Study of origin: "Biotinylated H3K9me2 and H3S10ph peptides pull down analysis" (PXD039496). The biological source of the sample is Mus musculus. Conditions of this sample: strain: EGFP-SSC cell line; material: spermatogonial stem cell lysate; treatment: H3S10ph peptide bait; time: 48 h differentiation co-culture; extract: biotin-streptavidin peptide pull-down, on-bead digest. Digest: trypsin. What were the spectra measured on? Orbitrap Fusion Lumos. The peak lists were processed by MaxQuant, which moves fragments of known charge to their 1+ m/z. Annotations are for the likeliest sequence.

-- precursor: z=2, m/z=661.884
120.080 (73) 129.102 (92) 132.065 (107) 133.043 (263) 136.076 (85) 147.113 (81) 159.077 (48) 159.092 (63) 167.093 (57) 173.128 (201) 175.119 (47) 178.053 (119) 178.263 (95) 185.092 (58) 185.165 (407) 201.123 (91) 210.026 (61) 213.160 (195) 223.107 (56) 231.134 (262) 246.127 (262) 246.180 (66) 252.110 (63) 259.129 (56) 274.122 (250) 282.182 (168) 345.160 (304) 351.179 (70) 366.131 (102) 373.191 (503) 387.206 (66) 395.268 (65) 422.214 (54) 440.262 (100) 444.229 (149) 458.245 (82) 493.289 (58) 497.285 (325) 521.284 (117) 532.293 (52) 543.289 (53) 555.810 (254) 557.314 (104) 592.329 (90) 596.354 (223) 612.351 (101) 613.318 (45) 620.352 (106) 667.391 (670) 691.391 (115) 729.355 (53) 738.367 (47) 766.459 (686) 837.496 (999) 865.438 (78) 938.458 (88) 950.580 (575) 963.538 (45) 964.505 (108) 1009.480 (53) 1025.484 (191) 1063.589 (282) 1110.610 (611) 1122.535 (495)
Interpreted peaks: 837.496: y8, 766.459: y7, 667.391: y6, 1110.610: y10, 950.580: y9, 373.191: b3, 185.165: a2, 497.285: y4, 345.160: C[+57.0215]LA internal, 133.043: Imm-C(cam), 246.127: LC[+57.0215]-CO internal, 555.810: y10++, 274.122: LC[+57.0215] internal, 596.354: y5, 213.160: b2, 444.229: C[+57.0215]LAV internal, 557.314: b5, 612.351: y11++, 440.262: y3, 129.102: y1-H2O, 458.245: LC[+57.0215]LA internal, 147.113: y1, 351.179: VGH[+57.0215] internal, 246.180: y2, 387.206: LC[+57.0215]L internal, 252.110: GH[+57.0215] internal, 422.214: AVGH[+57.0215] internal
Candidate peptides:
* VLC[+57.0215]LAVAVGH[+57.0215]VK [90%]
Mods: carbamidomethylation on C3 and carbamidomethylation on H10; Formula: C59H103N17O15S; Bond coverage: 11 of 11; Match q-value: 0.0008; From protein: Large ribosomal subunit protein uL1 (Rpl10a, P53026); Protein positions: 162-173; Organism: Mus musculus; Neutral mass: 1321.753 Da; Stretches of unproven order: none